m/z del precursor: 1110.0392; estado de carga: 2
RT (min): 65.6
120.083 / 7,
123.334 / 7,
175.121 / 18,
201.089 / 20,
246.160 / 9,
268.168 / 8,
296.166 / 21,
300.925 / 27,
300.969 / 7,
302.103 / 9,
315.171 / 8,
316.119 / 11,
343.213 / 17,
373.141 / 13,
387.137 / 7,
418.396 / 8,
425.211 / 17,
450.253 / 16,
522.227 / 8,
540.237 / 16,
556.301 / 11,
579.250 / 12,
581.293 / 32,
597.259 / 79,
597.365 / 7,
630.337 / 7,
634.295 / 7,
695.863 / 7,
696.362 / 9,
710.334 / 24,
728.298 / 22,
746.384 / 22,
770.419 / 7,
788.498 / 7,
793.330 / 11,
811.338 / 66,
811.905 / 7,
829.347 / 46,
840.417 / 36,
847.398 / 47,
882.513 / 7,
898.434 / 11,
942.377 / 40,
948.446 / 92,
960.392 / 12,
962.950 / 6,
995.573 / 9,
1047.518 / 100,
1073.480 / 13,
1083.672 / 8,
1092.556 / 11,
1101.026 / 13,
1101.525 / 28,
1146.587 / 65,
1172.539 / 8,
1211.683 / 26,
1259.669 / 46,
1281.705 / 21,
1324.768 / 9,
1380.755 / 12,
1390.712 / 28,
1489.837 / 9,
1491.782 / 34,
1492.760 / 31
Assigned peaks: 120.083 -> imm(F); 175.121 -> y1; 201.089 -> int AE; 246.160 -> y2; 268.168 -> a3; 296.166 -> b3; 302.103 -> int EDG; 316.119 -> int AED; 373.141 -> int AEDG; 425.211 -> b4; 450.253 -> y4; 522.227 -> b5-H2O; 540.237 -> b5; 579.250 -> b6-H2O; 581.293 -> y5; 597.259 -> b6; 630.337 -> y11++; 695.863 -> y12++; 696.362 -> y12++ isotope; 710.334 -> y6; 728.298 -> b7; 746.384 -> y13++; 811.338 -> b8-H2O; 811.905 -> y14++; 829.347 -> b8; 840.417 -> y15++; 847.398 -> y7; 942.377 -> b9-H2O; 948.446 -> y8; 960.392 -> b9; 1047.518 -> y9; 1073.480 -> b10; 1101.026 -> parent-H2O++; 1101.525 -> parent-NH3++; 1146.587 -> y10; 1172.539 -> b11; 1259.669 -> y11; 1390.712 -> y12
Best candidate: [Gln->pyro-Glu]-QLAEDGMTMLVVTHEMGFAR (confidence 0.90)
Theoretical neutral mass: 2218.0221 Da
Mass error: +18.8 ppm
Matched intensity: 76%
Bonds covered: 16 of 19
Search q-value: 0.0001
Observed mass: 2218.064 Da
Residues the ladder does not order: Q1-A3, G17-F18

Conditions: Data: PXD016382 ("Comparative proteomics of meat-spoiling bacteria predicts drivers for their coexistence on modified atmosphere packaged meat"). Conditions of this sample: material: bacterial cells; medium: meat simulation medium; time: exponential growth phase. The protease here was trypsin. The instrument in this experiment was Q Exactive HF-X; ions were fragmented by HCD.